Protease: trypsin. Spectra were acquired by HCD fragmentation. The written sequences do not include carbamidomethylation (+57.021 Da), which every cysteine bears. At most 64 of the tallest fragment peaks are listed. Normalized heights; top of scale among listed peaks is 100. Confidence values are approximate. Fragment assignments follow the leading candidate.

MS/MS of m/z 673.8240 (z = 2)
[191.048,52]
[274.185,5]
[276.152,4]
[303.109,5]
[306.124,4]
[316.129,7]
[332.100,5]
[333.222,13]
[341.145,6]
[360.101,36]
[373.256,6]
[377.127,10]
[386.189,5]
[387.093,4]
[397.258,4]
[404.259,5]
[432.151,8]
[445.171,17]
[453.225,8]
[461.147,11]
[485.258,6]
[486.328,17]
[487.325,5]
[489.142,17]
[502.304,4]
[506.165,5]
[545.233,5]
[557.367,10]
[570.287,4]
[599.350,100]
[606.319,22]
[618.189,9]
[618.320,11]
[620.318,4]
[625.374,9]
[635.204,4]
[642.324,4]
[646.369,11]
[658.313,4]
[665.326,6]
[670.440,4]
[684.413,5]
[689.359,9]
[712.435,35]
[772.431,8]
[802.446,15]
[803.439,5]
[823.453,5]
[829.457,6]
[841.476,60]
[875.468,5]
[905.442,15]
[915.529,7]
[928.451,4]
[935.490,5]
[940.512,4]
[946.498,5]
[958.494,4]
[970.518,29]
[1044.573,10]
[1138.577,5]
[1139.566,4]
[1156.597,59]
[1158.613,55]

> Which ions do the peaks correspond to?
274.185  y2 +VR
373.256  y3 +V
599.350  y5 +PE
712.435  y6 +L
841.476  y7 +E
970.518  y8 +E
1156.597  y9 +W
191.048  b1 +(+43.01)-M(+15.99)
377.127  b2 +W
506.165  b3 +E
1138.577  y9-H2O
1139.566  y9-NH3
570.287  y9-NH3^2
316.129  internal-WE
445.171  internal-WEE

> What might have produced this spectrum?
(+43.01)-M(+15.99)WEELPEVVR
Match confidence: 0.99

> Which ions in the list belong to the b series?
b1, b2 and b3.

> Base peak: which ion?
m/z 599.350 = y5; the last 5 residues (PEVVR), charge 1+.

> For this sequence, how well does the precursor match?
Calculated m/z: 673.8241; error: -0.1 ppm.